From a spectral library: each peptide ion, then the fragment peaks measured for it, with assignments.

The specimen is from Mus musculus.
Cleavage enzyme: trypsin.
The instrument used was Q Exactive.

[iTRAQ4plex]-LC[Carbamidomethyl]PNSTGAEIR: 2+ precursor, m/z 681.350
#1 [101.09, 7%]
#2 [110.07, 17%]
#3 [133.04, 5%] (imm. C(cam))
#4 [136.08, 5%]
#5 [145.11, 70%] (whole tag)
#6 [149.62, 4%]
#7 [149.64, 4%]
#8 [157.08, 5%]
#9 [158.09, 7%]
#10 [158.09, 9%] (y1-NH3)
#11 [159.09, 19%]
#12 [163.12, 10%]
#13 [175.12, 42%] (y1)
#14 [212.10, 12%] (int PN)
#15 [228.18, 4%]
#16 [230.20, 22%] (a1)
#17 [244.18, 5%]
#18 [258.09, 4%] (int C[Carbamidomethyl]P)
#19 [258.11, 5%] (int GAE)
#20 [258.19, 30%] (b1)
#21 [271.18, 9%] (y2-NH3)
#22 [281.12, 4%] (int PNS-H2O)
#23 [282.17, 6%]
#24 [288.20, 54%] (y2)
#25 [291.21, 30%]
#26 [296.15, 9%]
#27 [299.14, 7%] (int PNS)
#28 [327.22, 5%]
#29 [372.13, 4%] (int C[Carbamidomethyl]PN)
#30 [388.27, 8%]
#31 [390.23, 16%] (a2)
#32 [405.26, 23%]
#33 [417.22, 6%]
#34 [418.22, 18%] (b2)
#35 [436.18, 6%]
#36 [443.27, 5%]
#37 [485.32, 13%]
#38 [527.31, 4%]
#39 [545.30, 11%] (y5)
#40 [559.27, 8%]
#41 [565.29, 4%]
#42 [629.33, 6%]
#43 [644.36, 4%]
#44 [646.35, 10%] (y6)
#45 [657.28, 4%]
#46 [664.34, 4%]
#47 [672.36, 5%]
#48 [716.35, 4%] (b5)
#49 [733.38, 15%] (y7)
#50 [760.40, 4%]
#51 [830.41, 11%] (y8-NH3)
#52 [847.43, 14%] (y8)
#53 [874.41, 4%] (b7)
#54 [889.44, 5%]
#55 [903.53, 4%]
#56 [926.47, 5%] (y9-H2O)
#57 [927.45, 12%] (b8-H2O)
#58 [944.48, 100%] (y9)
#59 [1074.50, 4%] (b9)
#60 [1086.50, 5%] (y10-H2O)
#61 [1087.48, 9%] (y10-NH3)
#62 [1104.51, 55%] (y10)
#63 [1200.57, 5%]
#64 [1217.59, 49%]
Confidence: 0.99

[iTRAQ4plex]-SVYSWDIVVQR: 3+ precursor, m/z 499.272
#1 [101.07, 4%] (imm. Q)
#2 [110.07, 13%]
#3 [120.08, 22%]
#4 [130.07, 33%]
#5 [132.08, 6%]
#6 [133.04, 5%]
#7 [136.08, 24%] (imm. Y)
#8 [145.11, 21%] (whole tag)
#9 [158.09, 7%] (y1-NH3)
#10 [159.09, 68%] (imm. W)
#11 [170.06, 7%]
#12 [171.15, 7%]
#13 [175.12, 45%] (y1)
#14 [185.16, 9%] (int IV-CO)
#15 [187.09, 12%]
#16 [201.12, 19%] (int DI-CO)
#17 [204.15, 5%] (a1)
#18 [213.16, 6%] (int IV)
#19 [216.10, 8%]
#20 [228.13, 9%] (int VQ)
#21 [229.12, 6%] (int DI)
#22 [232.14, 26%] (b1)
#23 [258.19, 11%]
#24 [268.14, 7%]
#25 [269.12, 8%]
#26 [273.17, 8%]
#27 [285.09, 9%]
#28 [286.15, 24%] (y2-NH3)
#29 [291.21, 22%]
#30 [303.18, 18%] (y2)
#31 [303.21, 11%] (a2)
#32 [313.20, 5%] (b2-H2O)
#33 [328.18, 5%] (int DIV)
#34 [331.21, 42%] (b2)
#35 [348.23, 8%]
#36 [349.20, 7%]
#37 [358.26, 5%]
#38 [370.20, 5%]
#39 [371.28, 5%]
#40 [378.25, 11%]
#41 [380.17, 18%]
#42 [385.22, 10%] (y3-NH3)
#43 [386.25, 30%]
#44 [388.30, 5%]
#45 [398.25, 5%]
#46 [402.24, 79%] (y3)
#47 [404.30, 5%]
#48 [416.26, 6%]
#49 [417.26, 9%]
#50 [448.27, 9%]
#51 [466.28, 22%] (a3)
#52 [471.30, 5%]
#53 [471.34, 8%]
#54 [494.27, 39%] (b3)
#55 [501.31, 100%] (y4)
#56 [517.29, 8%]
#57 [553.31, 8%] (a4)
#58 [563.29, 40%] (b4-H2O)
#59 [581.30, 25%] (b4)
#60 [608.30, 7%]
#61 [614.40, 39%] (y5)
#62 [729.42, 34%] (y6)
#63 [753.35, 10%]
#64 [882.41, 45%] (b6)
Confidence: 0.99

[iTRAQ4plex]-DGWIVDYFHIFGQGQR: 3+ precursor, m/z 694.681
#1 [101.07, 6%] (imm. Q)
#2 [104.05, 5%]
#3 [110.07, 93%] (imm. H)
#4 [120.08, 52%] (imm. F)
#5 [136.08, 57%] (imm. Y)
#6 [145.11, 10%] (whole tag)
#7 [158.09, 8%] (y1-NH3)
#8 [159.09, 22%] (imm. W)
#9 [175.12, 35%] (y1)
#10 [183.15, 6%]
#11 [185.09, 8%]
#12 [186.09, 6%] (int GQ)
#13 [188.15, 7%]
#14 [213.09, 11%]
#15 [215.10, 5%] (int VD)
#16 [223.15, 22%] (int HI-CO)
#17 [244.11, 6%] (int GW)
#18 [251.10, 4%]
#19 [251.15, 10%] (int HI)
#20 [257.14, 4%] (int FH-CO)
#21 [260.14, 10%] (b1)
#22 [282.11, 5%]
#23 [285.13, 9%] (int FH)
#24 [286.15, 4%] (y2-NH3)
#25 [291.21, 27%]
#26 [300.12, 7%]
#27 [303.18, 6%] (y2)
#28 [317.16, 6%] (b2)
#29 [326.15, 6%]
#30 [343.17, 5%] (y3-NH3)
#31 [359.14, 6%]
#32 [360.20, 5%] (y3)
#33 [362.25, 7%]
#34 [388.27, 6%]
#35 [398.22, 5%] (int FHI)
#36 [404.30, 13%]
#37 [407.23, 8%]
#38 [416.26, 9%]
#39 [425.25, 6%]
#40 [433.29, 5%]
#41 [448.20, 5%] (int YFH)
#42 [471.75, 7%] (y8(2+))
#43 [475.24, 31%] (a3)
#44 [503.24, 61%] (b3)
#45 [529.35, 5%]
#46 [545.28, 28%] (y5)
#47 [588.33, 10%] (a4)
#48 [616.32, 52%] (b4)
#49 [657.41, 5%]
#50 [675.31, 7%]
#51 [692.35, 100%] (y6)
#52 [715.39, 15%] (b5)
#53 [764.45, 19%]
#54 [805.43, 64%] (y7)
#55 [830.42, 93%] (b6)
#56 [857.55, 6%]
#57 [872.50, 12%]
#58 [925.46, 5%] (y8-NH3)
#59 [942.49, 31%] (y8)
#60 [965.48, 9%] (a7)
#61 [993.48, 26%] (b7)
#62 [1089.56, 9%] (y9)
#63 [1112.56, 5%] (a8)
#64 [1140.55, 9%] (b8)
Confidence: 0.99